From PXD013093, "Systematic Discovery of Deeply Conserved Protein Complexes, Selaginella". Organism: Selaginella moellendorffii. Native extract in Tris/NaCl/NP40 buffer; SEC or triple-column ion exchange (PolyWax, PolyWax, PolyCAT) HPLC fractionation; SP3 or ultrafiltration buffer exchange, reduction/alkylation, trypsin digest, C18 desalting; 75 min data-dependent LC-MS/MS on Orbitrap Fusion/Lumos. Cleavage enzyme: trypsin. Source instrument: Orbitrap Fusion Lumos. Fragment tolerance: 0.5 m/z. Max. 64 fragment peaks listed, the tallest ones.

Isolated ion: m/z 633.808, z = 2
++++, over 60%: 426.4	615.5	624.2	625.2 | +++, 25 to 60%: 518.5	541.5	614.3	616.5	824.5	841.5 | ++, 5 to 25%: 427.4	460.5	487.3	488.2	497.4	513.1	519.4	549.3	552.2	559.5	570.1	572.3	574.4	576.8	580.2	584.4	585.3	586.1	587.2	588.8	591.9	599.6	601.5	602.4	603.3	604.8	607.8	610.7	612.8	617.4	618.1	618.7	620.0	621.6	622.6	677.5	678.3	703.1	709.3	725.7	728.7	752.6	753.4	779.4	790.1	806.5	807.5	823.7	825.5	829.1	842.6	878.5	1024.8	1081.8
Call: NAGPDDSLAPPGR
Conf.: high
Theoretical neutral mass: 1265.6000 Da; From protein: Uncharacterized protein (SELMODRAFT_268485, D8QXC9); Protein positions: 257-269; Protein's organism: Selaginella moellendorffii; Observed mass: 1265.601 Da
Explained peaks: 426.4 = y4, 427.4 = y4 isotope, 497.4 = y5, 513.1 = y10++, 541.5 = y11++, 552.2 = b6-H2O, 625.2 = p-H2O++, 824.5 = b9-NH3, 825.5 = b9-NH3 isotope, 841.5 = b9, 842.6 = b9 isotope, 1081.8 = y11